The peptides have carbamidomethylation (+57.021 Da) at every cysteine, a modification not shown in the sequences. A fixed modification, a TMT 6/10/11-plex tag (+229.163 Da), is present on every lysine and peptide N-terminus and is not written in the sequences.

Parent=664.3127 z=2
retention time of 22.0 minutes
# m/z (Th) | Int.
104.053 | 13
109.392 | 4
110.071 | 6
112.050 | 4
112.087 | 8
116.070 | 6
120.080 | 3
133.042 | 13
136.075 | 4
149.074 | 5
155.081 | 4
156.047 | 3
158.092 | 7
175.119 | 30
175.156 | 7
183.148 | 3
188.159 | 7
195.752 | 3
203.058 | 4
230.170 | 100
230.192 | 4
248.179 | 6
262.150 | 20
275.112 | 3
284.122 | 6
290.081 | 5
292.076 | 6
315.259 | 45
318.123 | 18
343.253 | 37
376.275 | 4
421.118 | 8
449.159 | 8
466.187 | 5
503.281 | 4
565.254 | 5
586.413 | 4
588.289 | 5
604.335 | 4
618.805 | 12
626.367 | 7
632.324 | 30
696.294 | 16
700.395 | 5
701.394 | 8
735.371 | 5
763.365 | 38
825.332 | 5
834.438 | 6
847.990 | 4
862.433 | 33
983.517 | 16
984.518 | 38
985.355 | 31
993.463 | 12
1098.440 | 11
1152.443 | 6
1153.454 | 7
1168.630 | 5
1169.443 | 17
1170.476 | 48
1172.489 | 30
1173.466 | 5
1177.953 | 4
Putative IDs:
- ICEMVMCR (99%)
Modified residues: only the fixed ones
Theoretical neutral mass: 1326.6119 Da
Mass error: -0.8 ppm
Share of listed intensity explained: 60%
Protein: aldose reductase (LOC418170, E1BVD1)
Residues: 296-303
Neutral mass: 1326.611 Da
Residues the ladder does not order: none
Ion assignments: 175.119: y1; 466.187: y3; 565.254: y4; 696.294: y5; 825.332: y6; 985.355: y7; 343.253: b1; 503.281: b2; 632.324: b3; 763.365: b4; 862.433: b5; 993.463: b6; 158.092: y1-17; 318.123: y2-17; 449.159: y3-17; 315.259: a1; 604.335: a3; 735.371: a4; 834.438: a5; 290.081: int(CE); 292.076: int(MC); 421.118: int(CEM); 104.053: immonium M; 112.087: immonium R-17; 133.042: immonium C(cam); 230.170: tag ion

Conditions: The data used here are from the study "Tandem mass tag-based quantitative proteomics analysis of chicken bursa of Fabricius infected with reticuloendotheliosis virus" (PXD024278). organism=Gallus gallus. Conditions of this sample: strain: specific-pathogen-free chicken; material: bursa of Fabricius; fraction: 8. The protease used was trypsin. Measured on Q Exactive Plus (HCD).